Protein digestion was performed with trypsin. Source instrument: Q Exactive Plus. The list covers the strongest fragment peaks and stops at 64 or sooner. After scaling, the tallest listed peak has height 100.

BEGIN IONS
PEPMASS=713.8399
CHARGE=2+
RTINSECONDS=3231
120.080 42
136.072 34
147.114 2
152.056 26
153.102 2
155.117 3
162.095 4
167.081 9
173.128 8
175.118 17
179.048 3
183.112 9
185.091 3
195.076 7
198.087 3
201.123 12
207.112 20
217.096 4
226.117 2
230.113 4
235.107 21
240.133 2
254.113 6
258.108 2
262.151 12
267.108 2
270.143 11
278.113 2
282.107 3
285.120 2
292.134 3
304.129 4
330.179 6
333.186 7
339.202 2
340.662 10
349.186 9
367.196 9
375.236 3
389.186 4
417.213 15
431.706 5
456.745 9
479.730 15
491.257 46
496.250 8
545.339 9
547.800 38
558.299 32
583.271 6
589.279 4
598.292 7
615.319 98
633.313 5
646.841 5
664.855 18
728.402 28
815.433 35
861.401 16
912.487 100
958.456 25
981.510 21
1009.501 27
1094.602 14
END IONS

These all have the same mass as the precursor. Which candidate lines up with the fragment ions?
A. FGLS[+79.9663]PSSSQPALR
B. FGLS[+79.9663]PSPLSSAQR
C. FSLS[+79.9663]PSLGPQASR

Choice C (FSLS[+79.9663]PSLGPQASR).

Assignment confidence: very high
Interpreted peaks: 912.487 is y9; 615.319 is y6; 491.257 is y10-H3PO4++; 120.080 is F immonium; 547.800 is y11-H3PO4++; 815.433 is y8; 558.299 is y5; 728.402 is y7; 981.510 is y10-H3PO4; 235.107 is b2; 207.112 is a2; 664.855 is precursor-H3PO4++; 175.118 is y1; 417.213 is b4-H3PO4; 262.151 is y2; 201.123 is internal-SL; 456.745 is y9++; 167.081 is internal-PS-H2O; 183.112 is internal-SL-H2O; 173.128 is internal-SL-CO; 333.186 is y3; 598.292 is y6-NH3; 330.179 is b3-H2O; 217.096 is b2-H2O; 185.091 is internal-PS; 226.117 is internal-PQ